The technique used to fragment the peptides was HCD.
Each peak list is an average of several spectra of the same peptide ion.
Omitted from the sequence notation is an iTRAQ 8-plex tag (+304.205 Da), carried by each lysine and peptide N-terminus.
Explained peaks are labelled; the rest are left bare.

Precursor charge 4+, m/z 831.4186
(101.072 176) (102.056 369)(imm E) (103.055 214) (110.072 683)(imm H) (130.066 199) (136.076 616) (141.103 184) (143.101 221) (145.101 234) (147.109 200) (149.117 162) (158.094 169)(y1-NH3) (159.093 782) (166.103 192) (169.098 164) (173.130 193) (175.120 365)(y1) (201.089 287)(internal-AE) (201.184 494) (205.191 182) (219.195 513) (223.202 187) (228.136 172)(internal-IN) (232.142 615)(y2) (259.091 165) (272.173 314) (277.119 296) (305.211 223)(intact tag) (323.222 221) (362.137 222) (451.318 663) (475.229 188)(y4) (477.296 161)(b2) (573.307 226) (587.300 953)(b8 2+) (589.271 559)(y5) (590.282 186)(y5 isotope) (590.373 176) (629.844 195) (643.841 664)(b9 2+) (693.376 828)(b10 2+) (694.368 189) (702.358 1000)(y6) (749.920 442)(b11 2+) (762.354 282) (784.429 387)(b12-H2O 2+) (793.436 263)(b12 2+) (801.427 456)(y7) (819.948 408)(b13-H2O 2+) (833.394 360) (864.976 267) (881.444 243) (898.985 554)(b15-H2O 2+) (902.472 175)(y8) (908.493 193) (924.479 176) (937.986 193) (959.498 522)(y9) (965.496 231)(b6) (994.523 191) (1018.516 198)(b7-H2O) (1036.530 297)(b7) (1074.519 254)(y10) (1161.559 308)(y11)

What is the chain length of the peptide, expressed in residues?
Number of residues: 29.

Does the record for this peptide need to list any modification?
Yes. To report: deamidation on N6.

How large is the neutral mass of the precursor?
In daltons, 3321.645, from (m/z − 1.00728) × 4.

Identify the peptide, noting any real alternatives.
* TAIMEN[Deamidated]AHLVLSAASFAESDGTVINNEGR	99%

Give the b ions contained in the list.
b2, b6, b7, b8, b9, b10, b11 and b12.

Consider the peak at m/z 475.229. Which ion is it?
For m/z 475.229, the assignment is y4: the last 4 residues (NEGR), charge 1+.